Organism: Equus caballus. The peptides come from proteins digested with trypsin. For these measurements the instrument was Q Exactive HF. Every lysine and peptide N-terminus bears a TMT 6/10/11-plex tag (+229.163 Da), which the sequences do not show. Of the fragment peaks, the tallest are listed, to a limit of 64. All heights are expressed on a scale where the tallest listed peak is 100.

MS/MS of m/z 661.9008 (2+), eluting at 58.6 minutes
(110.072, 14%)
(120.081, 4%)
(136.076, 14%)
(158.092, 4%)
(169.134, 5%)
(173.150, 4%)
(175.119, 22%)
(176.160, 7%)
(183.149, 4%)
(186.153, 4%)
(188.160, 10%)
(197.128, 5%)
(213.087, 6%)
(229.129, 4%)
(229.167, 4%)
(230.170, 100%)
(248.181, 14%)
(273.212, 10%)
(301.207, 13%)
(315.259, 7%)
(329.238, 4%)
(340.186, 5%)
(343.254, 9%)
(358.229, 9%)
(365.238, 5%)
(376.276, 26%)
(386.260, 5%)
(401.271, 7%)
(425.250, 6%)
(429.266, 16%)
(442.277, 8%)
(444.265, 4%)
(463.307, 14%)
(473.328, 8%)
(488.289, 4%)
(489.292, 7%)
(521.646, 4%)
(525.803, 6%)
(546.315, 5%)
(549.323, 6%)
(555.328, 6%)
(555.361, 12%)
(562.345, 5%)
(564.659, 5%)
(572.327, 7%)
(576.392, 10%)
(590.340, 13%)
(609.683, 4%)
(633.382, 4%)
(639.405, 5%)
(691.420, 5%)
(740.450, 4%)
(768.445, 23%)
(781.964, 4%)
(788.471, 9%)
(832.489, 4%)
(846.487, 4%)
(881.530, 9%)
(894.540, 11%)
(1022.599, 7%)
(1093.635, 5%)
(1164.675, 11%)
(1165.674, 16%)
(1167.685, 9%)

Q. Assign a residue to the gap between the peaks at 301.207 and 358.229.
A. It works out to 57.022, which fits glycine (G) (residue mass 57.021).

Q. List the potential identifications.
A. AGAPLEIPVAR [high, 99%]

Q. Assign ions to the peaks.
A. 175.119 y_1 +R; 442.277 y_4 +PVA; 555.361 y_5 +I; 894.540 y_8 +PLE; 1022.599 y_10 +GA; 301.207 b_1 +A; 358.229 b_2 +G; 429.266 b_3 +A; 639.405 b_5 +PL; 768.445 b_6 +E; 881.530 b_7 +I; 158.092 y_1-17; 229.129 y_2-17; 425.250 y_4-17; 273.212 a_1; 401.271 a_3; 740.450 a_6; 340.186 internal-PLE; 230.170 intact tag

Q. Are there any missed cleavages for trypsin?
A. No, none.

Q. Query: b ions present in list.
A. b1, b2, b3, b5, b6 and b7.